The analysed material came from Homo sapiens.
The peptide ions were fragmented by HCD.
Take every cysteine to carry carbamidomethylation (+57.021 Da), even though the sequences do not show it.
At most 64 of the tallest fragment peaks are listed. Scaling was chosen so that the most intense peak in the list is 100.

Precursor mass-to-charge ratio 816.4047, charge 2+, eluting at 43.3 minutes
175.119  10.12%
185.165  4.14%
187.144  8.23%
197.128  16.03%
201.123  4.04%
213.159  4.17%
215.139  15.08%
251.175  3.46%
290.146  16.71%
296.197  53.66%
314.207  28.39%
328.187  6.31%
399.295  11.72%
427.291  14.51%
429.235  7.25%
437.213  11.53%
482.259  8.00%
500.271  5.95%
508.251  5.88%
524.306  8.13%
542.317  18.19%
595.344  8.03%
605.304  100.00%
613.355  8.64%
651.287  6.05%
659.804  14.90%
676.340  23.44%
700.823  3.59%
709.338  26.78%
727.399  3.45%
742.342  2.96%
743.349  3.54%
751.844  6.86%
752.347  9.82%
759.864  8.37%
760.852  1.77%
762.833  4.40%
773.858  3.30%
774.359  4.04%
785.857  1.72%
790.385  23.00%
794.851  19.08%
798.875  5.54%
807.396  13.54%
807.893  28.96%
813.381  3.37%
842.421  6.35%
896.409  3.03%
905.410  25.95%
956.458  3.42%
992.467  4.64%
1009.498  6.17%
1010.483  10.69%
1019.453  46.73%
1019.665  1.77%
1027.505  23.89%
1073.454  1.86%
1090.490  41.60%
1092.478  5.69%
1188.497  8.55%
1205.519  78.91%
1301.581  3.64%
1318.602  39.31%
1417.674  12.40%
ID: ITVLDANDNAPAFDR (firm, 99%)
Modifications: none
Explained intensity: 89%
From protein: Protocadherin alpha-4 (PCDHA4, Q9UN74)
Observed mass: 1630.795 Da
Interpreted peaks: 175.119: y1; 290.146: y2; 437.213: y3; 508.251: y4; 605.304: y5; 676.340: y6; 790.385: y7; 905.410: y8; 1019.453: y9; 1090.490: y10; 1205.519: y11; 1318.602: y12; 659.804: y12++; 1417.674: y13; 709.338: y13++; 759.864: y14++; 215.139: b2; 314.207: b3; 427.291: b4; 542.317: b5; 613.355: b6; 727.399: b7; 842.421: b8; 1027.505: b10; 1073.454: y10-NH3; 1188.497: y11-NH3; 1301.581: y12-NH3; 651.287: y12-NH3++; 700.823: y13-NH3++; 197.128: b2-H2O; 296.197: b3-H2O; 524.306: b5-H2O; 595.344: b6-H2O; 1009.498: b10-H2O; 1010.483: b10-NH3; 187.144: a2; 399.295: a4; 807.396: precursor-H2O++; 807.893: precursor-NH3++; 185.165: internal-VL-CO; 201.123: internal-TV; 213.159: internal-VL; 328.187: internal-VLD; 429.235: internal-TVLD